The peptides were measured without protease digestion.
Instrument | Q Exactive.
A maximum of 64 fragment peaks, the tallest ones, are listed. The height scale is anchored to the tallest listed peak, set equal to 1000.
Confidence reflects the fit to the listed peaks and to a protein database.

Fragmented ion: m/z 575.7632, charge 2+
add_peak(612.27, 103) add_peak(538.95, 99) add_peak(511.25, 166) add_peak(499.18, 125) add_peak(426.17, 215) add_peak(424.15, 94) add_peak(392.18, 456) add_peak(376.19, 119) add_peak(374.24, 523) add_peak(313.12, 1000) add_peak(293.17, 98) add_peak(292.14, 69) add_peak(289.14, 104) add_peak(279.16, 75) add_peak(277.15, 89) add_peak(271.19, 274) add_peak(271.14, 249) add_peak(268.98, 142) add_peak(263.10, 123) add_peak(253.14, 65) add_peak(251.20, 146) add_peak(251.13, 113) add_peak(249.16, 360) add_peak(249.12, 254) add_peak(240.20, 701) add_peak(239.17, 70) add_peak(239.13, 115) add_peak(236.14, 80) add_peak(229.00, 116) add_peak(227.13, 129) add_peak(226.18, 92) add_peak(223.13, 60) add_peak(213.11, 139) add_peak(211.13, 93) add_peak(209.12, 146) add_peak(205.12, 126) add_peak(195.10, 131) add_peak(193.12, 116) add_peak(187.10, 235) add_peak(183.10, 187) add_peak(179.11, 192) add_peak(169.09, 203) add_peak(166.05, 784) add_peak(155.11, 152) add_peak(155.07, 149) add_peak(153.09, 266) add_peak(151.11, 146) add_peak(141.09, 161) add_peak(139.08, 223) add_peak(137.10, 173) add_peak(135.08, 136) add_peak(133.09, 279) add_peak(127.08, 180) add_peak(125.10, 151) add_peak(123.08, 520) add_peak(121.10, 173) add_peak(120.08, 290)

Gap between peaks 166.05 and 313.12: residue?
Spacing 147.07 -> phenylalanine (F), residue mass 147.07.

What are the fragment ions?
y1 +M[Oxidation] 166.05
y2 +F 313.12
y4 +GE 499.18
y5 +I 612.27
b2 +IY 277.15
b3 +D 392.18
y2-CH4SO 249.12
y3-H2O 424.15
a2 249.16
internal DFI 376.19
internal YDF 426.17
Imm-F 120.08

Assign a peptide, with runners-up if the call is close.
IYDFIGEFM[Oxidation] - very high

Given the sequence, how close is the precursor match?
The expected m/z is 575.7599, making the error +5.7 ppm.

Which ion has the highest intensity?
At m/z 313.12 the ion is y2, which denotes the last 2 residues (FM), charge 1+.

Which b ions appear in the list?
b2 and b3.